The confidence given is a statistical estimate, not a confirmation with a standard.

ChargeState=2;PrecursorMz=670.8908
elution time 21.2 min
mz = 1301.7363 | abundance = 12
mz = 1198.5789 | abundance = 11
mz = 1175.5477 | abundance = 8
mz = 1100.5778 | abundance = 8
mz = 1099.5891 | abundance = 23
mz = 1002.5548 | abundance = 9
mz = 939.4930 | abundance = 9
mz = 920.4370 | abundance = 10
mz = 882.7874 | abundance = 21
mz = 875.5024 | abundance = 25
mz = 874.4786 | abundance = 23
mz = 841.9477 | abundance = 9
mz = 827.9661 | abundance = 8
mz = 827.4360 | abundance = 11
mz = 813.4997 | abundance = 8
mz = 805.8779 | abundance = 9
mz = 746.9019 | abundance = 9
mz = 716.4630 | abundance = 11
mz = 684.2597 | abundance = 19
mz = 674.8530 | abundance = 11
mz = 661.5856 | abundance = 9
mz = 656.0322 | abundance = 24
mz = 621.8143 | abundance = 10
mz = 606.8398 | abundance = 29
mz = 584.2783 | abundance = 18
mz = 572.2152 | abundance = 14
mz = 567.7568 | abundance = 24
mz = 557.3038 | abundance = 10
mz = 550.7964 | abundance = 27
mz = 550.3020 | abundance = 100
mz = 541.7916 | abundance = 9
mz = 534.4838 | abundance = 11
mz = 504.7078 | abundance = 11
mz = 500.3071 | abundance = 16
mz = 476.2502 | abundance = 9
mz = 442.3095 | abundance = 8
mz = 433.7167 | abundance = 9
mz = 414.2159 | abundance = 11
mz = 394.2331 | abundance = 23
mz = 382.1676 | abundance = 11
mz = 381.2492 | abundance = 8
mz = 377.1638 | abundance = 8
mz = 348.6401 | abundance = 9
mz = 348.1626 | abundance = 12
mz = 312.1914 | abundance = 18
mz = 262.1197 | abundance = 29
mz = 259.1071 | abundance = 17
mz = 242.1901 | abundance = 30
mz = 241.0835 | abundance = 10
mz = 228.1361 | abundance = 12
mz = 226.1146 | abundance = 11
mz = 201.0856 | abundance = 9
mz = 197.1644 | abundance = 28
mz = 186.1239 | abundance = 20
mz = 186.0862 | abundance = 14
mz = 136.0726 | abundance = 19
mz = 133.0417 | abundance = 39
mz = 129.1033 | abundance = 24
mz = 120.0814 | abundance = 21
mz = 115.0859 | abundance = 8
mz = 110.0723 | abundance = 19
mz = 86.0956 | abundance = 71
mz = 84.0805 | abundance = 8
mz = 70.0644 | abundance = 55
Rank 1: KLPQELC[Carbamidomethyl]ALIR (highly likely, 90%)
Modifications: carbamidomethylation on C7 | Calculated monoisotopic mass: 1339.7646 Da | Share of listed intensity explained: 35% | Residues the ladder does not order: E5-R11
Annotated peaks: 874.4786: y7, 1002.5548: y8, 1099.5891: y9, 550.3020: y9++, 606.8398: y10++, 242.1901: b2, 541.7916: y9-NH3++, 70.0644: imm P, 84.0805: imm K-NH3, 86.0956: imm L/I, 133.0417: imm C(cam)

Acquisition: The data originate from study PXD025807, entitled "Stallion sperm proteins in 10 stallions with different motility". The sample under study is from Equus caballus. Recorded for this sample: material: spermatozoa; method: reversed-phase UHPLC, positive ESI, Q-TOF, auto MS/MS, label-free. Digestion: trypsin. The fragmentation method was CID.